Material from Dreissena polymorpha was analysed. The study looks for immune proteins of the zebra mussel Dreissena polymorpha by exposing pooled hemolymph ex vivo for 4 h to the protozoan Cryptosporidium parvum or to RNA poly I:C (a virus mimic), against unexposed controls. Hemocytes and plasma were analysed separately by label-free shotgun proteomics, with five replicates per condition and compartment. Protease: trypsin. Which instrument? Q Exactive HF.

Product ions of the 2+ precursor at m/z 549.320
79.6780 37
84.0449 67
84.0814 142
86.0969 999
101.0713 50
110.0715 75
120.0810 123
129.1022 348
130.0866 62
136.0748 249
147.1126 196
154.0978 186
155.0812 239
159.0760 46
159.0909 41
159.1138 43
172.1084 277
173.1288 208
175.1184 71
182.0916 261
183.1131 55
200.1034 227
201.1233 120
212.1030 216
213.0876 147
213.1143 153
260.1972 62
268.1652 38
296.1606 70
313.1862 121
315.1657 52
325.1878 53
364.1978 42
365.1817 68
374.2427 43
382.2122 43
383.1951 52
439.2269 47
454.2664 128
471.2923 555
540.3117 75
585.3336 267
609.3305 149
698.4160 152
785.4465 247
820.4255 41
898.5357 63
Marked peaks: y(1) = 147.1126; y(2) = 260.1972; y(3) = 374.2427; y(4) = 471.2923; y(5) = 585.3336; y(6) = 698.4160; y(7) = 785.4465; y(8) = 898.5357; b(2) = 200.1034; b(3) = 313.1862; y(1)-H2O = 129.1022; y(1)-NH3 = 130.0866; y(4)-NH3 = 454.2664; b(2)-H2O = 182.0916; b(3)-NH3 = 296.1606; b(4)-H2O = 382.2122; b(4)-NH3 = 383.1951; b(6)-H2O = 609.3305; b(8)-H2O = 820.4255; a(1) = 101.0713; a(2) = 172.1084; p-H2O²⁺ = 540.3117; internal LS-CO = 173.1288; internal LS-H2O = 183.1131; internal LS = 201.1233; internal NP = 212.1030; internal SIN = 315.1657; internal INP = 325.1878; internal INPN = 439.2269; immonium Q-NH3 = 84.0449; immonium K-NH3 = 84.0814; immonium L/I = 86.0969
Best hit: QALSINPNLK, confident, 99%
Mods: none | Formula: C48H84N14O15 | Calculated monoisotopic mass: 1096.6241 Da | Explained intensity: 78% | Bonds covered: 8 of 9 | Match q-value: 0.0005 | Protein's organism: Dreissena polymorpha